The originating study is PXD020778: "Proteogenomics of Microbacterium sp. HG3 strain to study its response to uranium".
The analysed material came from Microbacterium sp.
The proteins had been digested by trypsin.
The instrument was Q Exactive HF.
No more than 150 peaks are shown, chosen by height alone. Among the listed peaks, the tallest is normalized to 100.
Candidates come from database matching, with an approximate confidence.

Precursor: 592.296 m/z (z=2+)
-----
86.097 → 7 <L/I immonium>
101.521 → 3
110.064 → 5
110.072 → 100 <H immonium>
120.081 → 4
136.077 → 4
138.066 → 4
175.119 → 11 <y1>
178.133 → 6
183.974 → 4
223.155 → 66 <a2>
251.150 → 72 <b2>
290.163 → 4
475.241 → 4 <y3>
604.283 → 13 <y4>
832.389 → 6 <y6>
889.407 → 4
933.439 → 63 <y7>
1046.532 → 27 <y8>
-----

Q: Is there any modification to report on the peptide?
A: No, nothing to report.

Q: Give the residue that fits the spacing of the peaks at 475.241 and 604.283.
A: The gap is 129.042, which matches glutamate (E), residue mass 129.043.

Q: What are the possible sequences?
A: HLTLDEWNR
Conf.: confident, 99%

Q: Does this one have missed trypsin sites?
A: No missed sites.